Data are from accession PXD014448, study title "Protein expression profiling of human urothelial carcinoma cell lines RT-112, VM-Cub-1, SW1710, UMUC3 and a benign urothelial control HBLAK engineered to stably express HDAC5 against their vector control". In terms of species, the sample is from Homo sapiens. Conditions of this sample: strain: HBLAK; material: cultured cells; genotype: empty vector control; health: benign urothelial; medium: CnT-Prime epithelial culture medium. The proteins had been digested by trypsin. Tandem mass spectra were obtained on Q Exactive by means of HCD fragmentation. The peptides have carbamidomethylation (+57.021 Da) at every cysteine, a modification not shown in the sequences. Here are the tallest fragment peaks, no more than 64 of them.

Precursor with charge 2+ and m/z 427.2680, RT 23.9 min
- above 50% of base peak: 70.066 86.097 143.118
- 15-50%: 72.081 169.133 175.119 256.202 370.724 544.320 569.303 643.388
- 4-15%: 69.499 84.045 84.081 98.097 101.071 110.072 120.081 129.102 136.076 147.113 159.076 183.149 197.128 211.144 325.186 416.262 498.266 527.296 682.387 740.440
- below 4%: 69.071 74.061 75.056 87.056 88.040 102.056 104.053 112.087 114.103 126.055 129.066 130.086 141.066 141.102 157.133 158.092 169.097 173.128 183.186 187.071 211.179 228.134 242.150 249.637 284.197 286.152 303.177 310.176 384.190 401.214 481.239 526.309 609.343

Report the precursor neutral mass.
852.521 Da, the result of (m/z minus 1.00728) times 2.

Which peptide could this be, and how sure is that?
LPVQLQR
Confidence: probable
Other candidates: IPVQLQR (unlikely)
The I/L forms fit the peaks equally well.

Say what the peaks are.
- y1, 175.12
- y2, 303.18
- y3, 416.26
- y4, 544.32
- y5, 643.39
- y6, 740.44
- y6²⁺, 370.72
- b2, 211.14
- y1-NH3, 158.09
- y2-NH3, 286.15
- y4-H2O, 526.31
- y4-NH3, 527.30
- a2, 183.15
- int PV-CO, 169.13
- int PV, 197.13
- int VQ, 228.13
- int QL, 242.15
- int PVQ, 325.19
- imm(P), 70.07
- imm(V), 72.08
- imm(Q-NH3), 84.05
- imm(L/I), 86.10
- imm(Q), 101.07
- imm(R-NH3), 112.09